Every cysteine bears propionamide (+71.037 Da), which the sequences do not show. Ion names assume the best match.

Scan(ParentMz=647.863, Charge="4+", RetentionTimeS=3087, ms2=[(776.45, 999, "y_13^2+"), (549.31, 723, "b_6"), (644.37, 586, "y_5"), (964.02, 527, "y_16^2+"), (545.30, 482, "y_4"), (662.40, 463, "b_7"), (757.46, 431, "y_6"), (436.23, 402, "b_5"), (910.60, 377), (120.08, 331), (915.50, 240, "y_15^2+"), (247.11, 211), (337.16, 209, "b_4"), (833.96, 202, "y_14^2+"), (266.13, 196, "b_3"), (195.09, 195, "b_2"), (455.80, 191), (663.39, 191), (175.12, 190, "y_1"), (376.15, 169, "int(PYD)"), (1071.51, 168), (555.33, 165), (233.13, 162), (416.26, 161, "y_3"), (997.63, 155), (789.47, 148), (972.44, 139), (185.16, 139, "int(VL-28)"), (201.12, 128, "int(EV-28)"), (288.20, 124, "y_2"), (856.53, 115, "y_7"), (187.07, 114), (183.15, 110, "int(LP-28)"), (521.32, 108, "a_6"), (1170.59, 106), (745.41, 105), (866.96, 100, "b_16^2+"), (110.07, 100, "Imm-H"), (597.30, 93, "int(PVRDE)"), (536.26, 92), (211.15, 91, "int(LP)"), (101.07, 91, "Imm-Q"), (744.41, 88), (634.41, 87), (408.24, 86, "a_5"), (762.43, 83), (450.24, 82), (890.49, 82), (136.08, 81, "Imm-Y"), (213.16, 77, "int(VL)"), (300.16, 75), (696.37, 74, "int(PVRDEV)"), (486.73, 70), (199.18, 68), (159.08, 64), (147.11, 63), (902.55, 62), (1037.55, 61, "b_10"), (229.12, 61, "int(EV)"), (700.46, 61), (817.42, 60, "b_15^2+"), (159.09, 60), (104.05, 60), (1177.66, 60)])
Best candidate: GHAAVLLPYDPVRDEVVLVEQLR [99%]
Mods: none
Molecular formula: C117H190N32O34
Calculated mass: 2587.4122 Da
Bonds covered: 17 of 22
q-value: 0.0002

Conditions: Proteins were subjected to digestion with trypsin. Note that the instrument was Q Exactive.